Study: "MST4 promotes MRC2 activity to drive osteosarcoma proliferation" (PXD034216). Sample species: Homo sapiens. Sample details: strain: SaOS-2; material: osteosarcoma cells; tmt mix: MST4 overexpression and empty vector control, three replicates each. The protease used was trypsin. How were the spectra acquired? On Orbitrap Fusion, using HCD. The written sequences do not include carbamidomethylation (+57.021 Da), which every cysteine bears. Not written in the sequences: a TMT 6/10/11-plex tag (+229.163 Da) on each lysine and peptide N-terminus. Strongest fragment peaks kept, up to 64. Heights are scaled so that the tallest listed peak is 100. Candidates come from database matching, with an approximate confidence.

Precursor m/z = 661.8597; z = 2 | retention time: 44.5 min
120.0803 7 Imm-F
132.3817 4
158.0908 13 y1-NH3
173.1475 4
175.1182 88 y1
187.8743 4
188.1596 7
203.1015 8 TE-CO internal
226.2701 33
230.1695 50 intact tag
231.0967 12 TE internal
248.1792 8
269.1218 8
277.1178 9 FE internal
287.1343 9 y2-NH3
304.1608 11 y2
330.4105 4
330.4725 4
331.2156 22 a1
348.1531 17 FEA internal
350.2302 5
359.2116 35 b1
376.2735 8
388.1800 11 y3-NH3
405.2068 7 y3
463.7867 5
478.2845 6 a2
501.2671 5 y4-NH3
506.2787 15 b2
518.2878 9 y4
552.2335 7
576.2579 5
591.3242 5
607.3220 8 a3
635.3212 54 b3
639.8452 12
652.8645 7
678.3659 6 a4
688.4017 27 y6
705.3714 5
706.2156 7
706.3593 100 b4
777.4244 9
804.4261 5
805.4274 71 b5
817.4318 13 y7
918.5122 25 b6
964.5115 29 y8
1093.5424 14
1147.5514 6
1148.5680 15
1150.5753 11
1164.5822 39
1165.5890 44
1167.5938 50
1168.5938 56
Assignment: EFEAVLTER [99%]
Molecular formula: C56[13C]4H96N13[15N]O19
Share of listed intensity explained: 63%
Backbone bonds with an ion: 8 of 8
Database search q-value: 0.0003
Protein match: Coiled-coil domain-containing protein 127 (CCDC127, Q96BQ5)
Location: 161-169
Species: Homo sapiens
Precursor neutral mass: 1321.705 Da